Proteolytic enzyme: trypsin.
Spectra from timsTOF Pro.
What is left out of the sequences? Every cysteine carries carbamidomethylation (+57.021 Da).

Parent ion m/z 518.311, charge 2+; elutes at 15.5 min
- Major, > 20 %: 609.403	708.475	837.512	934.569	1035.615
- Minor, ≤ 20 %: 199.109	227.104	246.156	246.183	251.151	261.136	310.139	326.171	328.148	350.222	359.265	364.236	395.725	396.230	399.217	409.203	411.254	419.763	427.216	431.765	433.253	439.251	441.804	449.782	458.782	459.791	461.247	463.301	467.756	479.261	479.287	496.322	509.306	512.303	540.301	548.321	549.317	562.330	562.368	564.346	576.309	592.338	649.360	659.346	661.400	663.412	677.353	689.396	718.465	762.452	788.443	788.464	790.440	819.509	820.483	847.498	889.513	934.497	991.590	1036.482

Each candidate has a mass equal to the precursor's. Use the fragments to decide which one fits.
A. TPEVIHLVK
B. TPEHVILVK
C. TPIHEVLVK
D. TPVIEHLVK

TPEVIHLVK (A). Ion types: b and y; matched: 15 for A, 11 for B, 9 for C and 12 for D.

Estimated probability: 0.99
Fragment matches: 934.569 is y8; 1035.615 is parent; 837.512 is y7; 708.475 is y6; 609.403 is y5; 496.322 is y4; 677.353 is b6; 576.309 is int(PEVIH); 689.396 is int(PEVIHL); 509.306 is parent-18^2+; 790.440 is b7; 427.216 is b4; 889.513 is b8; 364.236 is int(IHL); 328.148 is b3; 246.183 is y2; 659.346 is b6-18; 540.301 is b5; 479.261 is int(EVIH); 819.509 is y7-18; 463.301 is int(VIHL); 251.151 is int(IH); 359.265 is y3; 227.104 is int(PE); 199.109 is b2; 439.251 is int(PEVI); 649.360 is a6; 326.171 is int(PEV); 395.725 is b7^2+; 458.782 is y8-18^2+; 512.303 is a5; 762.452 is a7; 409.203 is b4-18; 310.139 is b3-18; 820.483 is y7-17